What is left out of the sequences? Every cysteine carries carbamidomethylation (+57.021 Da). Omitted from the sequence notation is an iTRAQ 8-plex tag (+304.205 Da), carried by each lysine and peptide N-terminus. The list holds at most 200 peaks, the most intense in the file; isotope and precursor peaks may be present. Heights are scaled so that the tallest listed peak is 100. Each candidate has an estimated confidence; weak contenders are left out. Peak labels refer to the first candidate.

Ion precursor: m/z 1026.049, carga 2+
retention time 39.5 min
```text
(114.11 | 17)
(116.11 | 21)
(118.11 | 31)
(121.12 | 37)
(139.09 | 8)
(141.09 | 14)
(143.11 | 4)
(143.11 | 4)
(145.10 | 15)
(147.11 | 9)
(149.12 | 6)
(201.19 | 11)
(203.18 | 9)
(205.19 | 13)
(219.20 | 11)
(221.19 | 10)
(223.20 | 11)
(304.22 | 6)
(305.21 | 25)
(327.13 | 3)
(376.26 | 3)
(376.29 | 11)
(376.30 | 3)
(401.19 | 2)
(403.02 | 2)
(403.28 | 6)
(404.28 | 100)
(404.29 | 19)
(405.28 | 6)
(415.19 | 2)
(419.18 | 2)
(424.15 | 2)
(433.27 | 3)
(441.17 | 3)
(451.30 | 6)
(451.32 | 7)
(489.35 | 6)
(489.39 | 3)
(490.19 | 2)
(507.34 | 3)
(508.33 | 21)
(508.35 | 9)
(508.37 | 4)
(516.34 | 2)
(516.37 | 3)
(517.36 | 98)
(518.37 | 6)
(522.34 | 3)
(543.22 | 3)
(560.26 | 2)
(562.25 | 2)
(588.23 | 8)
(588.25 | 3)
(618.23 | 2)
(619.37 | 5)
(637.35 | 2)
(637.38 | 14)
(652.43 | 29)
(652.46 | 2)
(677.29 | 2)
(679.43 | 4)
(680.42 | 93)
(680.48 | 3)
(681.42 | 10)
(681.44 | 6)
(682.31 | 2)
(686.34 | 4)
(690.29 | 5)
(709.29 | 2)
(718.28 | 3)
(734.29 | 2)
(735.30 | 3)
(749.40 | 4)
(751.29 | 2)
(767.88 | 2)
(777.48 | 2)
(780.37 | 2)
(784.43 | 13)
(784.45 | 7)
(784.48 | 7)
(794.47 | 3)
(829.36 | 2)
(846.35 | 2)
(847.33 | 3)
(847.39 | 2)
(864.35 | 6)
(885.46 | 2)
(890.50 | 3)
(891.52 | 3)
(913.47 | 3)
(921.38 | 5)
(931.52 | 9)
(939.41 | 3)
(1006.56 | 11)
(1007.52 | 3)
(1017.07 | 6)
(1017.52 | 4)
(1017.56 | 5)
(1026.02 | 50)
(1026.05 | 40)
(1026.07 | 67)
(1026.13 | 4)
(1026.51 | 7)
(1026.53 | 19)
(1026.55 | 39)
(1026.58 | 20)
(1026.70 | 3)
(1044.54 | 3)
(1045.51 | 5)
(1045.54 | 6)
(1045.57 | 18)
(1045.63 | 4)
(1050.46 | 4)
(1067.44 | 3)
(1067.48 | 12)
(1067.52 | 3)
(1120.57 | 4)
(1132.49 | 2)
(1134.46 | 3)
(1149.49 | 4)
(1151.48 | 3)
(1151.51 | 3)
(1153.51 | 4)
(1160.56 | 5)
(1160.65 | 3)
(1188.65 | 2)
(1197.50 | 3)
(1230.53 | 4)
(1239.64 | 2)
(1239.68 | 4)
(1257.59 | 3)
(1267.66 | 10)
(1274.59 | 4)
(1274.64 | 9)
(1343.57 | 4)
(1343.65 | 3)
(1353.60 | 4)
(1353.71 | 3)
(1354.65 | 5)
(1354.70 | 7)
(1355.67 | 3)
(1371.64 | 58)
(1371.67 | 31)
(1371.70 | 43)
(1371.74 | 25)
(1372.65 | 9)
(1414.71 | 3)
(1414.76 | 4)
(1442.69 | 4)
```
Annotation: 451.32: y1 +K, 508.33: y2 +G, 637.38: y3 +E, 784.45: y4 +F, 931.52: y5 +F, 1045.57: y6 +N, 1274.64: y8 +ND, 1371.67: y9 +P, 686.34: y9^2, 767.88: y10^2 +Y, 404.28: b1 +V, 517.36: b2 +L, 680.42: b3 +Y, 777.48: b4 +P, 891.52: b5 +N, 1006.56: b6 +D, 1120.57: b7 +N, 1267.66: b8 +F, 1414.71: b9 +F, 619.37: y3-H2O, 1257.59: y8-NH3, 1354.65: y9-NH3, 376.29: a1, 652.43: a3, 1017.07: parent-H2O^2, 1017.52: parent-NH3^2, 1026.05: parent^2, 327.13: PND internal, 441.17: PNDN internal, 114.11: tag reporter, 116.11: tag reporter, 118.11: tag reporter, 121.12: tag reporter, 405.28: b1 iso1, 518.37: b2 iso1, 1017.56: parent-H2O^2 iso1
Candidates:
* VLYPNDNFFEGK | 99%
Chemical formula: C82[13C]14H143N21[15N]2O26; Matched intensity: 45%; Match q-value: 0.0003; Measured neutral mass: 2050.083 Da

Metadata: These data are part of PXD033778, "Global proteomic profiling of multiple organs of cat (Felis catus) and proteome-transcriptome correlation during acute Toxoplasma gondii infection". The sample was sourced from Felis catus. Sample details: time: 7 days post-infection. The sample was digested using trypsin. Mass spectrometer: TripleTOF 5600.